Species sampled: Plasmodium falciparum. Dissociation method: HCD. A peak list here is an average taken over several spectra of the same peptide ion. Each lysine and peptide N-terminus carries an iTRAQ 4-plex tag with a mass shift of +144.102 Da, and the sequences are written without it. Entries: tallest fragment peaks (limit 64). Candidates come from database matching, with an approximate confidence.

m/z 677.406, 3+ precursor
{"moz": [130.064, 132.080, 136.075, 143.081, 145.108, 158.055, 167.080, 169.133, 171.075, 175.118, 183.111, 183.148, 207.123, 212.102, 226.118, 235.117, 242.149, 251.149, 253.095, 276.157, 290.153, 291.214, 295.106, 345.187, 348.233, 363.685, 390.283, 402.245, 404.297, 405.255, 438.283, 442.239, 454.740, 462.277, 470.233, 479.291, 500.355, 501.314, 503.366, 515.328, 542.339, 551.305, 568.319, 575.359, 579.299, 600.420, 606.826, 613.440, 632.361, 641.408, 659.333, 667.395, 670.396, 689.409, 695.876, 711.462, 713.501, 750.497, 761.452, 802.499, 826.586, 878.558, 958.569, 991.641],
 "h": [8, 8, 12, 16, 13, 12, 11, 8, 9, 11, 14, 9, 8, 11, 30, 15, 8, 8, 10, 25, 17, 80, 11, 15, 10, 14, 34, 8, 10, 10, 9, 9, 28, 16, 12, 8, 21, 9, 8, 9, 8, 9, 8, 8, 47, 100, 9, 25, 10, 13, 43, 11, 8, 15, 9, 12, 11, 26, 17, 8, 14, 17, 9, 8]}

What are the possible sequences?
AEPHFLSILQHLLLVR
P(correct): 99%

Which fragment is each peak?
175.118: y(1)
500.355: y(4)
613.440: y(5)
750.497: y(6)
878.558: y(7)
991.641: y(8)
345.187: b(2)
442.239: b(3)
579.299: b(4)
290.153: b(4) 2+
363.685: b(5) 2+
454.740: b(7)-H2O 2+
551.305: a(4)
145.108: intact tag

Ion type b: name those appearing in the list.
b2, b3, b4 and b5.

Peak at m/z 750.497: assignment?
m/z 750.497, ion y(6), the last 6 residues (HLLLVR), charge 1+.

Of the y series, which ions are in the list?
y1, y4, y5, y6, y7 and y8.